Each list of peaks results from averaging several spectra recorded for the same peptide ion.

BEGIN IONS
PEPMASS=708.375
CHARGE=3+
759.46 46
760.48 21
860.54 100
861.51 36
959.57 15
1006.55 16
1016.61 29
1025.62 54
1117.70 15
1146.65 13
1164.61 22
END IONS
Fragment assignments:
y7	759.46
y7 iso1	760.48
y8	860.54
y8 iso1	861.51
y9	959.57
b10	1006.55
y10	1016.61
y11	1117.70
b12-H2O	1146.65
b12	1164.61
Proposed peptides:
#1 AVAIVHNETATGVTN(+0.98)DLAAVR, highly likely, 90%
Chemical formula: C90H151N27O32
Theoretical neutral mass: 2122.1018 Da
Matched intensity: 85%
Backbone bonds with an ion: 5 of 20

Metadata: Organism(s): Zea mays. The peptide ions were fragmented by HCD. Fragments were measured at unit resolution, so match them within 0.5 m/z.